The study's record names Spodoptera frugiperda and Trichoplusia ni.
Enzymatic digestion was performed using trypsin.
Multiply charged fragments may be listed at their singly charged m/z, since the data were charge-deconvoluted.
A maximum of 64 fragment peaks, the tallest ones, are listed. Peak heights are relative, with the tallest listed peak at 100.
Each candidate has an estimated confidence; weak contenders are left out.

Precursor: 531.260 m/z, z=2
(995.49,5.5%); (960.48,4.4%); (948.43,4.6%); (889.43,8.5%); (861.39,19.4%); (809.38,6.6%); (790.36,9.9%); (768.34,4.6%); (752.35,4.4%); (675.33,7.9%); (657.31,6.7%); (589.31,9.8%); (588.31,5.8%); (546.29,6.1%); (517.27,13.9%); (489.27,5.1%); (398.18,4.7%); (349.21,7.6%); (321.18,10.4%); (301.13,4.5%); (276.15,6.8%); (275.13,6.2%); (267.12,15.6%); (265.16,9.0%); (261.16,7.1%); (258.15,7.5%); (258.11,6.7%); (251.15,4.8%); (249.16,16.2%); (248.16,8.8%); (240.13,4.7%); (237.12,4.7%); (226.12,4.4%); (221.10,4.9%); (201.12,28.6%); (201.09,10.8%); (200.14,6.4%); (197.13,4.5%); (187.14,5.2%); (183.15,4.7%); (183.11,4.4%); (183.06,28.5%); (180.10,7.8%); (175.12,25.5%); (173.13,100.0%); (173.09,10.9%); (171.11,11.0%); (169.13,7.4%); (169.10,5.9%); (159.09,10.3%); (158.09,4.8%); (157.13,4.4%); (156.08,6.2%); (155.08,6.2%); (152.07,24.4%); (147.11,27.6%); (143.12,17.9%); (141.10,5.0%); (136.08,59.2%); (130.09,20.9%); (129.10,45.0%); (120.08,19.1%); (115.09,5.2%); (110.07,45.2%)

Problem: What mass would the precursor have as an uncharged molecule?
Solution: Subtract 1.00728 from the m/z and multiply the result by 2: 1060.505 Da.

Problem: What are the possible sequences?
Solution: SLADEGNVEK (confidence 99%)

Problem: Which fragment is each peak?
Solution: y1-H2O 129.10 | y1-NH3 130.09 | y1 147.11 | a2 173.13 | b2-H2O 183.11 | b2 201.12 | y2-H2O 258.15 | y2 276.15 | y4 489.27 | y5 546.29 | y6 675.33 | y7 790.36 | y8 861.39

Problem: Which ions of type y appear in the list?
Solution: y1, y2, y4, y5, y6, y7 and y8.

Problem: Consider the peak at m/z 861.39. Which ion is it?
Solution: The ion observed at m/z 861.39 is y8. It represents the last 8 residues (ADEGNVEK), charge 1+.

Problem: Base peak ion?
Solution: The peak at m/z 173.13 is the ion a2, which here means the first 2 residues (SL), charge 1+, minus CO.

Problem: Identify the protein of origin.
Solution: SFRICE_009650 (SFRICE_009650, A0A2H1WV81, Spodoptera frugiperda), residues 1082 to 1091 (not unique: other genes encoding it, 1).